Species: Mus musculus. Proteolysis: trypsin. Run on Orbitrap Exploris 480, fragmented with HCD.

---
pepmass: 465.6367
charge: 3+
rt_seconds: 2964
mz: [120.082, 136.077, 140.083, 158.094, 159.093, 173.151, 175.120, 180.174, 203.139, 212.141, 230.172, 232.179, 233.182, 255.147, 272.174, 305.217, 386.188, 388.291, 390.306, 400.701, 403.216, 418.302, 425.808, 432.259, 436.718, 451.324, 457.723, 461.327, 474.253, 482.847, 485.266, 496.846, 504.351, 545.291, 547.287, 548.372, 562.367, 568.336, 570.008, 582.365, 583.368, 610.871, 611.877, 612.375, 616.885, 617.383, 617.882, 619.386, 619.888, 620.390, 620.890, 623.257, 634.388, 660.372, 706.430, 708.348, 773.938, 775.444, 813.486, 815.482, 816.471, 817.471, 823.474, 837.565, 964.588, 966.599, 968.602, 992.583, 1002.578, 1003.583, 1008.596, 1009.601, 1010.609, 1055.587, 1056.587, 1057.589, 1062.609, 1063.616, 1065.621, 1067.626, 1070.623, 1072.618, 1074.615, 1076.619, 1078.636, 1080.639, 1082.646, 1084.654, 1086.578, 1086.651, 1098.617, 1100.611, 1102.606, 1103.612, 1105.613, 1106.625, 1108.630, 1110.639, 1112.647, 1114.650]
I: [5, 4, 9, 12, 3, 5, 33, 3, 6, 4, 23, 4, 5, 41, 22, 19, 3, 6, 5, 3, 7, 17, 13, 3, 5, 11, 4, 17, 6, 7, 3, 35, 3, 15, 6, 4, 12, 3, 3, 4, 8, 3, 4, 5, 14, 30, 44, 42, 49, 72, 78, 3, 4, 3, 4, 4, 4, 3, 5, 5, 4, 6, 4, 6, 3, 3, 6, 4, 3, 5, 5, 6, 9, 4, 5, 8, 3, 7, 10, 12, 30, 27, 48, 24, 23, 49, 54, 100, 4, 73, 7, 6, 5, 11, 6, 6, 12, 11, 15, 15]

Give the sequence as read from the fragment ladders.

Given a precursor m/z of 465.6367 and a charge of 3+, the neutral mass equals 1393.888 Da.

Beginning at water plus a proton (19.018), read the y ions from the C-terminus:
y1 175.120: +156.102 = R
y2 272.174: +97.054 = P
y3 403.216: +131.042 = M
y4 474.253: +71.037 = A
y5 545.291: +71.038 = A
Interval from the last y ion to the full peptide (MH+): 849.60 = a gap (could be K(+304.21) + L/I, after taking off the terminal +304.21, in either order)

Reading, N- to C-terminus: [849.60 Da]AAMPR (unresolved stretches are given as masses).

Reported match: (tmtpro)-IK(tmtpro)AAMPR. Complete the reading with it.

849.60: (tmtpro)-IK(tmtpro), 849.593 by calculation
The whole peptide comes to 1393.872 Da, against 1393.888 measured.

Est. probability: 99%
Matched peaks: y1 = 175.12, y2 = 272.17, y3 = 403.22, y4 = 474.25, y5 = 545.29, b1 = 418.30, b2^2 = 425.81, b3^2 = 461.33, b4^2 = 496.85, b5^2 = 562.37, y1-17 = 158.09, y2-17 = 255.15, y3-17 = 386.19, a1 = 390.31, whole tag = 305.22